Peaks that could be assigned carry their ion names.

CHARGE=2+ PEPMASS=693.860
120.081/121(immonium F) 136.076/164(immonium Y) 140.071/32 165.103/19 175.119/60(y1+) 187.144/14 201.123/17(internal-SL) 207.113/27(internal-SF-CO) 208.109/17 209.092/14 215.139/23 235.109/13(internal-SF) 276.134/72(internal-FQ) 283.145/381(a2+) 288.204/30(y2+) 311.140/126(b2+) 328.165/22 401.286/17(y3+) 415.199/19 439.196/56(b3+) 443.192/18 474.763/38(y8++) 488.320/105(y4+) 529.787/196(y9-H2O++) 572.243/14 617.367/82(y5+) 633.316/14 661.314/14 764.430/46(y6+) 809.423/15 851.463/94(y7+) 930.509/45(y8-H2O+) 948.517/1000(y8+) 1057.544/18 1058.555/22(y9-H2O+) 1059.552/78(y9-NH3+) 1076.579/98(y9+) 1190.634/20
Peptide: YFQPSFESLIR
Estimated confidence: 0.99
Modifications: none; Monoisotopic mass: 1385.6980 Da; Explained intensity: 91%; Backbone bonds with an ion: 9 of 10; Protein: Bridging integrator 3 (BIN3, Q9NQY0); Residues: 193-203; Species: Homo sapiens; Stretches of unproven order: Y1-F2

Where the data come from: The sample comes from Homo sapiens. Precursor fragmentation: HCD.